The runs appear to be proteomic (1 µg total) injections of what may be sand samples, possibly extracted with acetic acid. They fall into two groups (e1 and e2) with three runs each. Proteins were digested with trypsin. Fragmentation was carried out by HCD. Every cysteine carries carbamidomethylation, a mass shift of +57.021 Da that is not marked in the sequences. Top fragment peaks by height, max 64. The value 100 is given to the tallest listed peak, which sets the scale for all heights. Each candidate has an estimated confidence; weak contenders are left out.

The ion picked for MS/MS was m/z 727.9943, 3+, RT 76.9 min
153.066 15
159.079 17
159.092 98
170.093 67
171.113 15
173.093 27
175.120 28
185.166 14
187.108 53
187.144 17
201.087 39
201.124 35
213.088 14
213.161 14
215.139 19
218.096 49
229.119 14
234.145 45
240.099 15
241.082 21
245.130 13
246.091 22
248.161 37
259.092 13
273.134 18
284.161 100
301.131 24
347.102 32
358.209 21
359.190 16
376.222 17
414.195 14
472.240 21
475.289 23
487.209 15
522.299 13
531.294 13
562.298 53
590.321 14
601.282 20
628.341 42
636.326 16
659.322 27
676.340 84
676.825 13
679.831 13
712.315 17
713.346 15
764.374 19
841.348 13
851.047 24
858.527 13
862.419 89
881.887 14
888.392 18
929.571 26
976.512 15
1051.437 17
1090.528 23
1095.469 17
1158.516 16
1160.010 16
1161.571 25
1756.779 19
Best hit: AETGLEEMCADLWNWQTK
Match probability: 0.99
Runners-up: none
PTMs: only the fixed ones | Chemical formula: C94H140N24O32S2 | Intensity explained: 39% | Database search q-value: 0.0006 | Order not shown by the fragments: A1-E2, T3-L5, E7-C9, D11-L12, T17-K18
Ions assigned: 159.092 is imm W | 173.093 is a2 | 201.087 is b2 | 248.161 is y2 | 347.102 is int. CAD | 358.209 is y3-H2O | 359.190 is y3-NH3 | 376.222 is y3 | 472.240 is b5 | 487.209 is int. WNW | 562.298 is y4 | 601.282 is b6 | 659.322 is y5-NH3 | 676.340 is y5 | 712.315 is b7-H2O | 862.419 is y6 | 1090.528 is y8 | 1161.571 is y9